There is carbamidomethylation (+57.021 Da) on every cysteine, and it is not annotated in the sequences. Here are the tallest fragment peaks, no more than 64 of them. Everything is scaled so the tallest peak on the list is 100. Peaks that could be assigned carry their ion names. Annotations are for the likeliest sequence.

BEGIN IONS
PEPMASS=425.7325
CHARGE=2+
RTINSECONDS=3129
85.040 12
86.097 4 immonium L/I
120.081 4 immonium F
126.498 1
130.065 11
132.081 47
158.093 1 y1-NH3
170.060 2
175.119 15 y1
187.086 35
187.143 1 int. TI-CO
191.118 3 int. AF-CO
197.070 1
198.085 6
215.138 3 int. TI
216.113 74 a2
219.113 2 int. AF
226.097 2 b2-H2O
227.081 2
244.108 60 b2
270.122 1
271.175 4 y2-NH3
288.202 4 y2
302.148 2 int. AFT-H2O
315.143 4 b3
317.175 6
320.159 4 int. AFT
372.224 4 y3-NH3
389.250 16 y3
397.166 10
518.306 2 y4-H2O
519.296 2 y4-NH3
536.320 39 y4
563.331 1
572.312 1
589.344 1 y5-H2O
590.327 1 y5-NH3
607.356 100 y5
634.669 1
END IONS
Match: GWAFTIR, probability 99%
Modified residues: none | Calculated mass: 849.4497 Da | Precursor mass error: +0.9 ppm | Explained intensity: 72% | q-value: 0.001 | Organism: Sordaria macrospora | Precursor neutral mass: 849.450 Da | Peptide ends: one end was not made by the enzyme | Order not fixed by the main ion series: G1-W2

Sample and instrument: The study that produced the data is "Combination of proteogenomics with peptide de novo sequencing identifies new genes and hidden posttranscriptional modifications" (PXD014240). Species of origin: Sordaria macrospora. Recorded for this sample: strain: R19027 (wild type); genotype: wild type; genome: PRJNA391581; material: mycelium; time: 7 days; medium: BMM liquid medium; method: trypsin digestion, pH 8. The proteins underwent trypsin digestion.